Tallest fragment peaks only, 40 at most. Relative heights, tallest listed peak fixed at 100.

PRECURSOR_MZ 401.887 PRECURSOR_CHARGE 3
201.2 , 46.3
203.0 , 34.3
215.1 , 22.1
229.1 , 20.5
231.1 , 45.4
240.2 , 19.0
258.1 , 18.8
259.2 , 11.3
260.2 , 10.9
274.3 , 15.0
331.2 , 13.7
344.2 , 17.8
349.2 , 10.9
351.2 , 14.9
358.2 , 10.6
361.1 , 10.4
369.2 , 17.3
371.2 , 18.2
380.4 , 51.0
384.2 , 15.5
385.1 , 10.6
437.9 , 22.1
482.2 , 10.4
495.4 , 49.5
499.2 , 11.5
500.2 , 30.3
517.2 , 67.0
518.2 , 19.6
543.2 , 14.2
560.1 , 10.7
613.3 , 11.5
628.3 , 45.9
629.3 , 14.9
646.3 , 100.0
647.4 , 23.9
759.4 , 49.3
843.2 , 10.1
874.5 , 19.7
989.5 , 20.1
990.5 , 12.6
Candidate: TIDDLEDK[Methyl]LK
P(correct): 0.70
Not ruled out: TIDDLED[Methyl]KLK (0.10); TIDDLEDKLK[Methyl] (0.05)
Source protein: Isoform 2 of Tropomyosin alpha-3 chain (TPM3, P06753-2) | Residues: 216-225 | Protein's organism: Homo sapiens | Precursor neutral mass: 1202.639 Da
Interpreted peaks, assuming the first:
260.2: y2
517.2: y4
646.3: y5
759.4: y6
380.4: y6 2+
874.5: y7
437.9: y7 2+
989.5: y8
495.4: y8 2+
215.1: b2
344.2: b6 2+
384.2: y3-H2O
371.2: y6-H2O 2+
518.2: y4 13C
647.4: y5 13C
990.5: y8 13C

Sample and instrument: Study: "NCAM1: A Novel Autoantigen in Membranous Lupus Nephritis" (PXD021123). The sample derives from Homo sapiens. The digestion used trypsin. The data come from Orbitrap Fusion Lumos. Expect fragment mass errors of up to 0.5 m/z.